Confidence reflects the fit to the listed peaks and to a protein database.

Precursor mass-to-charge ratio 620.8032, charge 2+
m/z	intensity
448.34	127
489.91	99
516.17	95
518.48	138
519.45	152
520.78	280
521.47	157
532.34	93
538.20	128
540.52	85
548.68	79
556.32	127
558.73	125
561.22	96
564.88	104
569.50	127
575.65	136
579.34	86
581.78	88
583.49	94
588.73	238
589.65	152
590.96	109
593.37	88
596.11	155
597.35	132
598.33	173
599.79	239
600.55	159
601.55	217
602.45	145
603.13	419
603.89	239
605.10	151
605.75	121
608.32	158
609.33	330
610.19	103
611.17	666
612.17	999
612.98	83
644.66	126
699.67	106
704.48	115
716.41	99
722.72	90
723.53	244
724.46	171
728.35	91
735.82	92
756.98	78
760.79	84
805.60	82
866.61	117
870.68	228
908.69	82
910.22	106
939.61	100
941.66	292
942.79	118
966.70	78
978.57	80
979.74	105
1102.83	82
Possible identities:
1. SLVAM[+15.9949]GFEQSR (99%)
Modifications: oxidation on M5
Elemental formula: C52H85N15O18S
Mass error: +0.1 ppm
Bond coverage: 5 of 10
Measured neutral mass: 1239.592 Da
Annotated peaks: 612.17 parent-H2O²⁺, 941.66 y8, 723.53 y6, 870.68 y7, 519.45 y4, 518.48 b5, 942.79 y8 iso1, 979.74 b9

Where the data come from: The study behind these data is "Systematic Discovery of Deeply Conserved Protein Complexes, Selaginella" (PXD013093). Taxon: Selaginella moellendorffii. The sample: run type: fraction series; material: green tissue; extract: native protein extract, size exclusion chromatography; fraction: SEC fraction 12. Digestion was done with trypsin. The spectra were recorded on Orbitrap Fusion Lumos. Low-resolution MS/MS; allow 0.5 m/z on fragment masses.